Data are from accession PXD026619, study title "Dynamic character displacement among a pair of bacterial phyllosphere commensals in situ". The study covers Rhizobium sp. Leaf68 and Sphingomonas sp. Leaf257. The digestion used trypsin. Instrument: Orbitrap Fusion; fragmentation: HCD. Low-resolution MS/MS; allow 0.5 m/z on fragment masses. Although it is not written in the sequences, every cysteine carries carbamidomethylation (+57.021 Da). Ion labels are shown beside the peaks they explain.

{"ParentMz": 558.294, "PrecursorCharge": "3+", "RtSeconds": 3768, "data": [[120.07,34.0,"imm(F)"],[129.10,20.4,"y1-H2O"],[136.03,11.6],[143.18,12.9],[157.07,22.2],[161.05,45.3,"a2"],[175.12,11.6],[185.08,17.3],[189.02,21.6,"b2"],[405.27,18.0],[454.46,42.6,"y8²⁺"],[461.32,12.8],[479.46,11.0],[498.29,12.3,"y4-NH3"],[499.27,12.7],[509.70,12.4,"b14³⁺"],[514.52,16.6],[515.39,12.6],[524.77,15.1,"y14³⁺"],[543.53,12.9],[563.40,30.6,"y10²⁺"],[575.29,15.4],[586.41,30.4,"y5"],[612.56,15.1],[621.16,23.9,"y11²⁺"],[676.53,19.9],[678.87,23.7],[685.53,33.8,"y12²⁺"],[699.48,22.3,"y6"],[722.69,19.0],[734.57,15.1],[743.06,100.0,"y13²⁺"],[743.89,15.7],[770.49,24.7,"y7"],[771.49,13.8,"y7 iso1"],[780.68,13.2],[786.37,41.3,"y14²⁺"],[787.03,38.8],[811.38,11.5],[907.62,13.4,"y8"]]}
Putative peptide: TSDEDFAHAIALVRK
P(correct): 0.99
Molecular formula: C73H117N21O24
Theoretical neutral mass: 1671.8580 Da
Cleavages seen: 10 of 14
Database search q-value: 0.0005
Stretches of unproven order: F6-A7, A11-R14